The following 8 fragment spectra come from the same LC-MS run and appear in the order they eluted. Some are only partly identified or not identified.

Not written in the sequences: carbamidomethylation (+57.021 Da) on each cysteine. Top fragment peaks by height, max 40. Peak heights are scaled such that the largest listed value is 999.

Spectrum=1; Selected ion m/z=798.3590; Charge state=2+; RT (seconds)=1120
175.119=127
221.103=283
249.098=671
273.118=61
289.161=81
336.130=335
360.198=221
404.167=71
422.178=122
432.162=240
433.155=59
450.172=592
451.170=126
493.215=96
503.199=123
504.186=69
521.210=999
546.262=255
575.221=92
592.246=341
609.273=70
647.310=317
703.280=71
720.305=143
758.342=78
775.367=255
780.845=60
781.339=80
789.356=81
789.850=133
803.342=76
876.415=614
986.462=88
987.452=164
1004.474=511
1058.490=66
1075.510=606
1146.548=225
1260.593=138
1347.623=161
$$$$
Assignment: unidentified

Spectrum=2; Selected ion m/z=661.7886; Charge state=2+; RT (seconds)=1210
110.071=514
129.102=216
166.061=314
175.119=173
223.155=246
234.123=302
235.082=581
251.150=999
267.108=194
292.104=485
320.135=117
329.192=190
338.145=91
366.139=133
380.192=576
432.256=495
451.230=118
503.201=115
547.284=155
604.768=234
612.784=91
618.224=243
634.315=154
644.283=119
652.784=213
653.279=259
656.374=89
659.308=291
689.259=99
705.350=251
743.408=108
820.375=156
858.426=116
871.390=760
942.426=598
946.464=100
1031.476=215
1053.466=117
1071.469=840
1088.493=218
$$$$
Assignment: HN(-nh3)GPNDASDGTVR
Reliability: moderate
Peak assignments:
110.071: Imm-H
175.119: y1
235.082: b2
292.104: b3
366.139: int. N(-nh3)GPN
432.256: y4
503.201: b5
547.284: y5
618.224: b6
634.315: y6
652.784: p-H2O^2
653.279: p-NH3^2
689.259: b7
705.350: y7
820.375: y8
1031.476: y10
1071.469: y11-NH3
1088.493: y11

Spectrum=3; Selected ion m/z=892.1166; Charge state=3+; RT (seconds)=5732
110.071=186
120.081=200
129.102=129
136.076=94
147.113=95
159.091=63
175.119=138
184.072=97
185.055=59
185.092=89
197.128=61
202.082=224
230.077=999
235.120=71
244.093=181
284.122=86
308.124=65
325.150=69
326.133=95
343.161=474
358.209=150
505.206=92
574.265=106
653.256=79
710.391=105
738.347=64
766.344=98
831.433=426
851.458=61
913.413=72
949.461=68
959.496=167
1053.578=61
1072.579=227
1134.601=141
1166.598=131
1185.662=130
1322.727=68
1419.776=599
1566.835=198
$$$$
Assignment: NDIPSSYM(ox)ALFPHLLQPVLW(diox)ER
Reliability: weak
Peak assignments:
110.071: Imm-H
120.081: Imm-F
136.076: Imm-Y
159.091: Imm-W
175.119: y1
185.092: int. PS
197.128: int. PV
202.082: a2
230.077: b2
235.120: int. PH
325.150: b3-H2O
326.133: b3-NH3
343.161: b3
505.206: y3-NH3
653.256: int. PSSYM(ox)A
710.391: y11^2
831.433: y6
959.496: y7
1072.579: y8
1134.601: y19-CH4SO^2
1166.598: y19^2
1185.662: y9
1322.727: y10
1419.776: y11
1566.835: y12

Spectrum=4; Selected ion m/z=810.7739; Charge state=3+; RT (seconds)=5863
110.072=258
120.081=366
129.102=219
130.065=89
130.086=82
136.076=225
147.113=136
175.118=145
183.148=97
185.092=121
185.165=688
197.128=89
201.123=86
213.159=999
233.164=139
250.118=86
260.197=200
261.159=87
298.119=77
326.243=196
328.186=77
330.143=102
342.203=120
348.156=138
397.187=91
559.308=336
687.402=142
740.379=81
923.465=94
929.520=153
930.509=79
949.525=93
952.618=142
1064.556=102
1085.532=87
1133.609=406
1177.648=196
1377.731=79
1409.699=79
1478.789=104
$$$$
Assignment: VLIFPSYMTTVIDYVKPSDLK selected as M+1
Reliability: very strong
Backbone bonds with an ion: 9 of 20
Protein: CDK5 and ABL1 enzyme substrate 1 (CABLES1, Q8TDN4)
Position in protein: 475-495
Peak assignments:
120.081: Imm-F
129.102: y1-H2O
130.086: y1-NH3
136.076: Imm-Y
147.113: y1
185.092: int. PS
185.165: a2
201.123: int. TV
213.159: b2
233.164: int. IF-CO
260.197: y2
261.159: int. IF
326.243: b3
328.186: int. VID
330.143: int. PSY-H2O
348.156: int. PSY
559.308: y5
687.402: y6
949.525: y8
1064.556: y9
1177.648: y10

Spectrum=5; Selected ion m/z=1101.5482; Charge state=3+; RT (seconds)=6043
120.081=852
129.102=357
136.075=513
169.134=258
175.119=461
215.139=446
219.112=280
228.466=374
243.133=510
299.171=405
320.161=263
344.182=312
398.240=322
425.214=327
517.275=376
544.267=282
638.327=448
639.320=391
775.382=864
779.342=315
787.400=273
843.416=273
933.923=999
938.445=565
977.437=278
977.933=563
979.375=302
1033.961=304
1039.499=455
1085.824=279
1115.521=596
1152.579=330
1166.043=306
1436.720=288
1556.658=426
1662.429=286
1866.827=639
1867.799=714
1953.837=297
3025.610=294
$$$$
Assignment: IETAFLNALVYLSPNVECDLTYHNVYSR selected as M+1
Reliability: strong
Backbone bonds with an ion: 13 of 27
Protein: Ubiquitin-protein ligase E3A (UBE3A, Q05086)
Position in protein: 252-279
Peak assignments:
120.081: Imm-F
136.075: Imm-Y
175.119: y1
215.139: a2
219.112: int. AF
243.133: b2
299.171: int. LNA
320.161: int. TAF
344.182: b3
398.240: int. NALV
425.214: y3
544.267: b5-H2O
638.327: y5
775.382: y6
843.416: b8-NH3
933.923: y15^2
938.445: y7
977.437: y16^2
977.933: y16^2 M+1
1039.499: y8
1115.521: y18^2
1152.579: y9
1556.658: y12
1866.827: y15
1953.837: y16

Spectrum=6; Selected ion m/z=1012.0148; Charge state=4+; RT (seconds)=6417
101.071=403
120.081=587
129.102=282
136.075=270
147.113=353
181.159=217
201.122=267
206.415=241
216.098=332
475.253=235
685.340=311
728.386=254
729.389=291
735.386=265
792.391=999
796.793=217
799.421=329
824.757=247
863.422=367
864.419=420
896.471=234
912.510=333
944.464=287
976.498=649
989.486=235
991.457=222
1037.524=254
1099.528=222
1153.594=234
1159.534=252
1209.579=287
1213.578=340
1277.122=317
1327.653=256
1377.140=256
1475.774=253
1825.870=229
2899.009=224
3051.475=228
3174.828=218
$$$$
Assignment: APPPHQSTQSQPLASGSFLHQLDQVTSQVLAGLM(ox)EAQK selected as M+2
Reliability: weak
Next best: APPPHQSTQSQPLASGSFLHQ(deam)LDQVTSQVLAGLM(ox)EAQK selected as M+1 (very weak)
Peak assignments (best match):
101.071: Imm-Q
120.081: Imm-F
129.102: y1-H2O
147.113: y1
216.098: int. ASG
475.253: y4
685.340: b13^2
728.386: y7-CH4SO
729.389: y7-CH4SO M+1
792.391: y7
863.422: y8
864.419: y8 M+1
912.510: y9-CH4SO
944.464: b9
976.498: y9
1159.534: b11
1277.122: b24^2

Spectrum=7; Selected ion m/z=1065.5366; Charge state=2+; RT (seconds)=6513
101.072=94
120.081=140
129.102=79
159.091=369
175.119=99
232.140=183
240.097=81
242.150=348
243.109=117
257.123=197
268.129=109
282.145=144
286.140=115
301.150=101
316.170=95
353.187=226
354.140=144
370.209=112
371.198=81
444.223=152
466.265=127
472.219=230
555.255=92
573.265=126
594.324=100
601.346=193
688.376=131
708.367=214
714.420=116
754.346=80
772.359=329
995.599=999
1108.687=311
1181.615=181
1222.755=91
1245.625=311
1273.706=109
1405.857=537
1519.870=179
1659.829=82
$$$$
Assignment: (fo)-ISGWTQALPDM(ox)VVSHLFGK
Reliability: very weak
Peak assignments:
101.072: Imm-Q
120.081: Imm-F
129.102: y1-H2O
159.091: Imm-W
268.129: b3-H2O
286.140: b3
301.150: int. TQA
444.223: a4
472.219: b4
555.255: b5-H2O
573.265: b5
601.346: y5
688.376: y6
754.346: b7-H2O
772.359: b7
1245.625: y11

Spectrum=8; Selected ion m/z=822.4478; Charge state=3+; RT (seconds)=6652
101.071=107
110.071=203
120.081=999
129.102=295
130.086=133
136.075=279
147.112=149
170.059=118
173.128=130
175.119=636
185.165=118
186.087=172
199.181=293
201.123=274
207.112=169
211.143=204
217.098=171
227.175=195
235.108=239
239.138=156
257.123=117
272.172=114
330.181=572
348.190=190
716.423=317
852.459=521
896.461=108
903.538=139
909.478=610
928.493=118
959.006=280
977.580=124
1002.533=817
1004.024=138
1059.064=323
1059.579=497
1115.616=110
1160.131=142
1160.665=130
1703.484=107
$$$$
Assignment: FSLLSVNPVEFFRPDISLLDR selected as M+1
Reliability: strong
Backbone bonds with an ion: 9 of 20
Protein: Protein angel homolog 2 (ANGEL2, Q5VTE6)
Position in protein: 263-283
Peak assignments:
120.081: Imm-F
173.128: int. SL-CO
175.119: y1
199.181: int. LL-CO
201.123: int. SL
207.112: a2
217.098: b2-H2O
227.175: int. LL
235.108: b2
330.181: b3-H2O
348.190: b3
716.423: y6
852.459: y14^2
909.478: y15^2
928.493: y8
959.006: y16^2
1002.533: y17^2
1059.064: y18^2
1115.616: y19^2

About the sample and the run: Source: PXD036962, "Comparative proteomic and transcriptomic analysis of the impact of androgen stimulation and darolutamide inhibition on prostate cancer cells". Sampled organism(s): Homo sapiens. Recorded for this sample: strain: VCaP; material: prostate cancer cell line. Protease used: trypsin. How were the spectra acquired? On Q Exactive Plus, using HCD.